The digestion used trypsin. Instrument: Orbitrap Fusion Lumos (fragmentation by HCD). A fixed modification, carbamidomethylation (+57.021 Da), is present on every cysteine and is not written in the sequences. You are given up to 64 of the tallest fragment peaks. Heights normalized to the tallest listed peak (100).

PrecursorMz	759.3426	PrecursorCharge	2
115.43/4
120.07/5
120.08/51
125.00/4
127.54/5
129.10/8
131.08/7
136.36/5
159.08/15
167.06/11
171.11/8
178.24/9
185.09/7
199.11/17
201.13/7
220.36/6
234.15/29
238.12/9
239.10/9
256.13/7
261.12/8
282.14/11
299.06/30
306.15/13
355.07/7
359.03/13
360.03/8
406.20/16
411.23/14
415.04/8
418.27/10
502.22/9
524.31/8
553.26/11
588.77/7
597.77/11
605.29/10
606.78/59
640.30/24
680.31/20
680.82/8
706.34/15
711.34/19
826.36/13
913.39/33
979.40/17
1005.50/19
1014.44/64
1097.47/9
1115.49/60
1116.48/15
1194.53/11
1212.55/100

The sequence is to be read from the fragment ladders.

Precursor record: m/z 759.3426 | charge 2+ | neutral mass 1516.671 Da.

From the C-terminus, the y series, with water plus one proton (19.018) as its origin:
y2 234.15: +215.13 = possibly K + S
y4 406.20: +172.05 = possibly D + G
y5 553.26: +147.06 = F
y6 640.30: +87.04 = S
y7 711.34: +71.04 = A
y8 826.36: +115.02 = D
y9 913.39: +87.03 = S
y10 1014.44: +101.05 = T
y11 1115.49: +101.05 = T
y12 1212.55: +97.06 = P
Beyond the last y ion, up to the whole peptide (MH+): 305.13 = a stretch that the mass alone does not identify

Reading the b ions from the N-terminus, with a proton (1.007) as the start:
b2 159.08: +158.07 = possibly A + S, or G + T
b3 306.15: +147.07 = F
b 605.29: +299.14 = a stretch that the mass alone does not identify

Partial sequence: [158.07 Da]FPTTSDASF[172.05 Da][215.13 Da].

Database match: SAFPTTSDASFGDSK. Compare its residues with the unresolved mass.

158.07 = SA (calculated 158.069)
172.05 = GD (calculated 172.048)
215.13 = SK (calculated 215.127)
Peptide mass: 1516.668 Da (calculated).

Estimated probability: 99%
Fragment assignments: 120.08 is immonium F | 129.10 is y1-H2O+ | 131.08 is a2+ | 159.08 is b2+ | 171.11 is internal PT-CO | 199.11 is internal PT | 234.15 is y2+ | 306.15 is b3+ | 406.20 is y4+ | 502.22 is internal PTTSD | 553.26 is y5+ | 597.77 is y12-H2O++ | 605.29 is b6+ | 606.78 is y12++ | 640.30 is y6+ | 680.31 is y13++ | 711.34 is y7+ | 826.36 is y8+ | 913.39 is y9+ | 1014.44 is y10+ | 1115.49 is y11+ | 1194.53 is y12-H2O+ | 1212.55 is y12+